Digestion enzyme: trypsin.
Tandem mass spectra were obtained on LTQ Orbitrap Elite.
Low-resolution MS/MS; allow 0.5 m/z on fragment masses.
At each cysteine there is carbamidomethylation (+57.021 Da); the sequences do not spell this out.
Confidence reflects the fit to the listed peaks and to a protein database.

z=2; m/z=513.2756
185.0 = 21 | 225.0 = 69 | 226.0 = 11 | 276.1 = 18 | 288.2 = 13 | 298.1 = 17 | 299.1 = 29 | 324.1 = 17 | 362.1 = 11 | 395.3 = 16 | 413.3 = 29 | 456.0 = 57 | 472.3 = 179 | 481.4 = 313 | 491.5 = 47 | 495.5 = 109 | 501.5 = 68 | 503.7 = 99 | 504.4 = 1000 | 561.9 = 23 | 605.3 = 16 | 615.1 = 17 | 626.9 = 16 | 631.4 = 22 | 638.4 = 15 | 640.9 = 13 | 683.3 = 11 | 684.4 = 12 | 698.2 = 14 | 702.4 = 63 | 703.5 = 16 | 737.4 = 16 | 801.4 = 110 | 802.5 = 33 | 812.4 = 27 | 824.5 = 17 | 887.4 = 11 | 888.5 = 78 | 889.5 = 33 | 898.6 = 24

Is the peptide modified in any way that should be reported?
Yes, modified as follows: oxidation on M6 and a heavy SILAC label on R9.

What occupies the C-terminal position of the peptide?
R, arginine.

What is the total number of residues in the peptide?
9 residues in total.

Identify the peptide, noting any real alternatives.
HSVAVM[Oxidation]TVR[Label:13C(6)15N(4)] (very strong)

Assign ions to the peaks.
504.4 = parent-H2O++ | 801.4 = y7 | 888.5 = y8 | 225.0 = b2 | 702.4 = y6 | 802.5 = y7 13C | 889.5 = y8 13C | 631.4 = y5 | 185.0 = y1 | 703.5 = y6 13C

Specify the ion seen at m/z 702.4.
What appears at m/z 702.4 is y6, namely the last 6 residues (AVMTVR), charge 1+.

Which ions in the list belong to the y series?
y1, y5, y6, y7 and y8.